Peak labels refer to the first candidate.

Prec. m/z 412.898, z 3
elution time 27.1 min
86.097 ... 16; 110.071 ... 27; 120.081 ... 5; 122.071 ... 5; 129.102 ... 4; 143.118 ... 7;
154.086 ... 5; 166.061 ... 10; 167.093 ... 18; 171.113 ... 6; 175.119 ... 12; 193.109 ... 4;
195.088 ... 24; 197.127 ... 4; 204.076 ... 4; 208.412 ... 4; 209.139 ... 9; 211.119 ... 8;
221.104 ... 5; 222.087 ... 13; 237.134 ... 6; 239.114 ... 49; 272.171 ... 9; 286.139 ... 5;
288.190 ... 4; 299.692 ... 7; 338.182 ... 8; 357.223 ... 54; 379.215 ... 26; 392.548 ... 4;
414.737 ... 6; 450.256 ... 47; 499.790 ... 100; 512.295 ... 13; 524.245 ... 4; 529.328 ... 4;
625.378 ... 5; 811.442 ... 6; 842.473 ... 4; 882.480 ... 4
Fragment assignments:
ion	m/z
imm(L/I)	86.097
imm(H)	110.071
int(VA-CO)	143.118
int(VA)	171.113
y1	175.119
int(HV-CO)	209.139
a2	211.119
b2-H2O	221.104
int(HV)	237.134
b2	239.114
y2	272.171
int(VAD)	286.139
b3	338.182
y6²⁺	357.223
y10³⁺	379.215
y7²⁺	414.737
y8²⁺	450.256
y9²⁺	499.790
y4-NH3	512.295
b5	524.245
y5-NH3	625.378
y7-NH3	811.442
y8-NH3	882.480
Peptide: THVADALTRPR (0.99)
Modifications: none; Formula: C52H89N19O16; Calculated mass: 1235.6735 Da; Matched intensity: 78%; Bonds covered: 7 of 10; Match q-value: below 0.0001; Precursor neutral mass: 1235.672 Da; Order not fixed by the main ion series: A6-R9

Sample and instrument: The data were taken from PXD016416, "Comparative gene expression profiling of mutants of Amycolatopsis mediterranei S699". Sample: Amycolatopsis mediterranei S699. Recorded for this sample: material: cells. For digestion, trypsin was used. For these measurements the instrument was Q Exactive.